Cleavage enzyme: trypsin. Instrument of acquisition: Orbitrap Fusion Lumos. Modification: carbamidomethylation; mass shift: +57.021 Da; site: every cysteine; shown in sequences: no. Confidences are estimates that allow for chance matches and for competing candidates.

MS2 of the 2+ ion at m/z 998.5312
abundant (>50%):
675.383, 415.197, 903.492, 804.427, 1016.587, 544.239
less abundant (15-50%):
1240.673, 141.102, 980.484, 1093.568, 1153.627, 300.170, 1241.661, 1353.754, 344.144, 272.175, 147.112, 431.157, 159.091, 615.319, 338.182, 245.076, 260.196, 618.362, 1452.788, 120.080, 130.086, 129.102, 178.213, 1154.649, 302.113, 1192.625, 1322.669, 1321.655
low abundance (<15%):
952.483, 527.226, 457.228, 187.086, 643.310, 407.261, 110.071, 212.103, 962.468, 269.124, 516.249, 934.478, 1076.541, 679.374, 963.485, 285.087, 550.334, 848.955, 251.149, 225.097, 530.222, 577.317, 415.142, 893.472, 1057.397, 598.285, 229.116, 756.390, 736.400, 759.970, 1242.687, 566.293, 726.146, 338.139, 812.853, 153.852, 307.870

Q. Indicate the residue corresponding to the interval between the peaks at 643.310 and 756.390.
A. The peaks are 113.080 apart, matching leucine or isoleucine (L/I) with residue mass 113.084.

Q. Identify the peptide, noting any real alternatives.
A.
1. LWDEVLSHLVEGPNFLK (99%)

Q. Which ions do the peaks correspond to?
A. 110.071 imm. H | 120.080 imm. F | 129.102 y1-H2O | 130.086 y1-NH3 | 147.112 y1 | 159.091 imm. W | 212.103 int(PN) | 225.097 int(SH) | 229.116 int(EV) | 245.076 int(DE) | 251.149 int(HL) | 260.196 y2 | 269.124 int(GPN) | 272.175 a2 | 300.170 b2 | 302.113 int(WD) | 338.182 int(LSH) | 344.144 int(DEV) | 407.261 y3 | 415.197 b3 | 431.157 int(WDE) | 457.228 int(DEVL) | 530.222 int(WDEV) | 544.239 b4 | 577.317 y10++ | 618.362 y5 | 643.310 b5 | 675.383 y6 | 756.390 b6 | 804.427 y7 | 848.955 y15++ | 903.492 y8 | 952.483 a8 | 962.468 b8-H2O | 980.484 b8 | 1016.587 y9 | 1093.568 b9 | 1153.627 y10 | 1192.625 b10 | 1240.673 y11 | 1321.655 b11 | 1322.669 b11 iso1 | 1353.754 y12

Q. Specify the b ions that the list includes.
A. b2, b3, b4, b5, b6, b8, b9, b10 and b11.

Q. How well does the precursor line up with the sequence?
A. Error in ppm: +0.6 (calculated m/z 998.5306).

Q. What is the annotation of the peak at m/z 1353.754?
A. That's y12 at m/z 1353.754, in other words the last 12 residues (LSHLVEGPNFLK), charge 1+.

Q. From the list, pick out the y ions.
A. y1, y2, y3, y5, y6, y7, y8, y9, y10, y11, y12 and y15.